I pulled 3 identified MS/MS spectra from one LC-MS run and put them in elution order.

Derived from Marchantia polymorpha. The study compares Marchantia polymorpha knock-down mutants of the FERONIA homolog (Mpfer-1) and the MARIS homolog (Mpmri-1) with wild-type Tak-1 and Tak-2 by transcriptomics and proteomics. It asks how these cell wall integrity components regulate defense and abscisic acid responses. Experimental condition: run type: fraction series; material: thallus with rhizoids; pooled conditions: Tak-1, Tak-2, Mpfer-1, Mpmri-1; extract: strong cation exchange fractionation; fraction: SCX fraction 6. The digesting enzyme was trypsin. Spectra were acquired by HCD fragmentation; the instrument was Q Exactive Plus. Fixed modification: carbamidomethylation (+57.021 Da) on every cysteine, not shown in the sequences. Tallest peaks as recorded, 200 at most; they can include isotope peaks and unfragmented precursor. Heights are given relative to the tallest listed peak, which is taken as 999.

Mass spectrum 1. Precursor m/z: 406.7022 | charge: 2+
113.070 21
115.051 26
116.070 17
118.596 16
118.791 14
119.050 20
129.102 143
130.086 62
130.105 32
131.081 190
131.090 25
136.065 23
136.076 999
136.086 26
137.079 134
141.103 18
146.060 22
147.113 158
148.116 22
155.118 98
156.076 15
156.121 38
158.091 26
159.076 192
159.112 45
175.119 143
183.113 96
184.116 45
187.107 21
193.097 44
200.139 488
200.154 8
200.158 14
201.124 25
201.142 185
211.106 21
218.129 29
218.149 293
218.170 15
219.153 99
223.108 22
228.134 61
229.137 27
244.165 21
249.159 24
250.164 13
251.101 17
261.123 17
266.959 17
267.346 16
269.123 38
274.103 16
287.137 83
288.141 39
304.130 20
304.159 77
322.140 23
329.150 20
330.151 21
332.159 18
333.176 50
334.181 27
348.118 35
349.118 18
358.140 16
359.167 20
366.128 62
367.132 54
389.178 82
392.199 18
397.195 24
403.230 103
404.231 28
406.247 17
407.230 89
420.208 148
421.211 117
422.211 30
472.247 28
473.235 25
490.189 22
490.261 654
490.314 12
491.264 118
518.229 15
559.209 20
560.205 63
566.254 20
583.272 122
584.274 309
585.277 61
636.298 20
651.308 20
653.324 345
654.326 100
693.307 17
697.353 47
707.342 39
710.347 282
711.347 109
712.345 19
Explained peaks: 175.119 y1, 304.159 y2, 403.230 y3, 490.261 y4, 653.324 y5, 710.347 y6, 159.076 b2, 322.140 b3, 158.091 y1-NH3, 287.137 y2-NH3, 472.247 y4-H2O, 473.235 y4-NH3, 636.298 y5-NH3, 304.130 b3-H2O, 131.081 a2, 397.195 parent-H2O++, 159.112 internal SV-CO, 187.107 internal SV, 223.108 internal YS-CO, 251.101 internal YS, 136.076 immonium Y, 137.079 immonium Y M+1, 404.231 y3 M+1, 491.264 y4 M+1, 654.326 y5 M+1, 711.347 y6 M+1, 712.345 y6 M+2
Possible peptides:
#1 TGYSVER at M+1 (confidence 99%)
Bonds covered: 6 of 6

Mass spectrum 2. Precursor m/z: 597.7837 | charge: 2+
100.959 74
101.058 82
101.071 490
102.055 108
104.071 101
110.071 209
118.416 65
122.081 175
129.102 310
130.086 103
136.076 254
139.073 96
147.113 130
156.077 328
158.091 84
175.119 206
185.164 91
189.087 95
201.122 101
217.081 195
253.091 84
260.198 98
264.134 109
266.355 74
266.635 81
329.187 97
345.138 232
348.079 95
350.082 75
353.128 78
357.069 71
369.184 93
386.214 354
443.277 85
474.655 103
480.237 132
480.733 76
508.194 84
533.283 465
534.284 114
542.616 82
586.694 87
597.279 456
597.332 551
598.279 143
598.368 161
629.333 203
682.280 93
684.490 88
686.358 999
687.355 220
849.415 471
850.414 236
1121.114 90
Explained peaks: 175.119 y1, 386.214 y3, 629.333 y6, 686.358 y7, 849.415 y8, 217.081 b2, 345.138 b3, 508.194 b4, 158.091 y1-NH3, 369.184 y3-NH3, 480.237 y9-H2O++, 189.087 a2, 597.279 parent++, 101.071 immonium Q, 136.076 immonium Y, 687.355 y7 M+1, 850.414 y8 M+1
Possible peptides:
#1 TDQYGGSVPNR at M+1 (confidence 99%)
Bonds covered: 6 of 10

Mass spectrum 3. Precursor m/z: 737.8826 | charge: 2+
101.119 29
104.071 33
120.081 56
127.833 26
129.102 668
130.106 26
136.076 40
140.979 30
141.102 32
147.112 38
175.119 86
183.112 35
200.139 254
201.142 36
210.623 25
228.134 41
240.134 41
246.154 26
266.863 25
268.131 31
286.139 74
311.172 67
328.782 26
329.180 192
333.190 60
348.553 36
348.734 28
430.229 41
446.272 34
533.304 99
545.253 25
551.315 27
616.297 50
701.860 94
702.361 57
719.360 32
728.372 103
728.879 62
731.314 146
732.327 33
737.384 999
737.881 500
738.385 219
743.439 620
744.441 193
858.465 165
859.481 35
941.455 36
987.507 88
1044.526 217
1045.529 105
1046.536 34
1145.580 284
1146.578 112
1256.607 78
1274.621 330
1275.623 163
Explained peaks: 175.119 y1, 246.154 y2, 333.190 y3, 446.272 y4, 533.304 y5, 743.439 y7, 858.465 y8, 987.507 y9, 1044.526 y10, 1145.580 y11, 1274.621 y12, 701.860 y13++, 200.139 b2, 329.180 b3, 430.229 b4, 616.297 b6, 731.314 b7, 941.455 b9, 1256.607 y12-H2O, 183.112 b2-NH3, 311.172 b3-H2O, 728.372 parent-H2O++, 737.384 parent++, 201.142 b2 M+1, 702.361 y13++ M+1, 728.879 parent-H2O++ M+1, 737.881 parent++ M+1, 738.385 parent++ M+2, 744.441 y7 M+1, 1045.529 y10 M+1, 1046.536 y10 M+2, 1146.578 y11 M+1, 1275.623 y12 M+1
Possible peptides:
#1 AKETGEDPISLSAR at M+1 (confidence 99%)
Bonds covered: 12 of 13